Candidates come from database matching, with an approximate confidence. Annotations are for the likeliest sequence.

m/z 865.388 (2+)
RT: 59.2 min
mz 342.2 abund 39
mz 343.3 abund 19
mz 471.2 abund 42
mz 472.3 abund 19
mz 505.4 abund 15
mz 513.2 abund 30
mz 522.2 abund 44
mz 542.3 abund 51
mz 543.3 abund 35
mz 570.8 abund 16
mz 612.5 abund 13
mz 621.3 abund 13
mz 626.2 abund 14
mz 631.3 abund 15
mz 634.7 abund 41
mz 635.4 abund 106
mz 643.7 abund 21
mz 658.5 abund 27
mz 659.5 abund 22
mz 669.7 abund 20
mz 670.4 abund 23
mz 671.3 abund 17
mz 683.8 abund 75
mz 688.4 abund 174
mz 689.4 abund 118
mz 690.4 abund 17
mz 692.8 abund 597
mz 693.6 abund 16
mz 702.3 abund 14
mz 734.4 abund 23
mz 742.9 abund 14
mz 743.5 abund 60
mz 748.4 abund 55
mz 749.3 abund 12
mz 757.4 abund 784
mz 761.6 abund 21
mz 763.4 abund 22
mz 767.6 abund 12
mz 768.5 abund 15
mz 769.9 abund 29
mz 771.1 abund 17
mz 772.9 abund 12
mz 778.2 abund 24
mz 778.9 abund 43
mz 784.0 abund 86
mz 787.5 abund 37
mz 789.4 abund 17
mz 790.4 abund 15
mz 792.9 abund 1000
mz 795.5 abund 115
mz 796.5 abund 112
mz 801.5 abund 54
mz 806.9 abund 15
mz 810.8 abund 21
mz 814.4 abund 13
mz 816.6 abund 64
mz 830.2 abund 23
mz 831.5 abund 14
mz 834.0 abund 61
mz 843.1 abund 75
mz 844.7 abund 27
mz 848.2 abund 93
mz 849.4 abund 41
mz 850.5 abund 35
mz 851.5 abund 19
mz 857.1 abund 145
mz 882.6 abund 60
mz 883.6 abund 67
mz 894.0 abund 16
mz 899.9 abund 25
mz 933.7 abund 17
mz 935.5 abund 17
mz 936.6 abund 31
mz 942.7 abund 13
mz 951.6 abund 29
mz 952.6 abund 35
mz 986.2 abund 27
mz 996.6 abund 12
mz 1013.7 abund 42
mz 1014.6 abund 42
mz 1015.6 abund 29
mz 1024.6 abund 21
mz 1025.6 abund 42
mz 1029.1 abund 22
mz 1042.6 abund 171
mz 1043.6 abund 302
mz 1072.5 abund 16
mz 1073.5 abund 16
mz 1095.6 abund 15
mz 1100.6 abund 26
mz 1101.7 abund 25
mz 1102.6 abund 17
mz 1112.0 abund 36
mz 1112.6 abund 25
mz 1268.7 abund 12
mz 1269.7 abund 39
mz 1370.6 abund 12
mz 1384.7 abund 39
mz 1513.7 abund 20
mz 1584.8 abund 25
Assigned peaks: 688.4: y6, 1042.6: b6, 795.5: b4, 848.2: y7, 882.6: b5, 658.5: b3, 670.4: y6-H2O, 1024.6: b6-H2O, 1268.7: b8
Likeliest peptide: [TMT6plex]-LT[Formyl]WHSC[Carbamidomethyl]PEDEAQ
Certainty: tentative, 40%
Neutral mass: 1728.761 Da

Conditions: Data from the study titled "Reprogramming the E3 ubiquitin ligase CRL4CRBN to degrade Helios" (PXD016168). The sample was sourced from Homo sapiens. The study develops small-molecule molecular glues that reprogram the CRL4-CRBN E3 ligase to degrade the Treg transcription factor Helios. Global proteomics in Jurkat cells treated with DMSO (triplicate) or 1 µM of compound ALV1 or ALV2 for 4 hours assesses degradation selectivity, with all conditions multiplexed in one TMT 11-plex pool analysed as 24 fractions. Recorded for this sample: run type: fraction series; strain: Jurkat; material: cells; health: T-cell acute lymphoblastic leukemia cell line; time: 4 hours; tmt channels: vehicle (DMSO) x3, ALV1 1 µM, ALV2 1 µM; fraction: 17. The protease here was trypsin. Instrument and fragmentation method: Orbitrap Fusion Lumos, CID. Fragment tolerance: 0.5 m/z.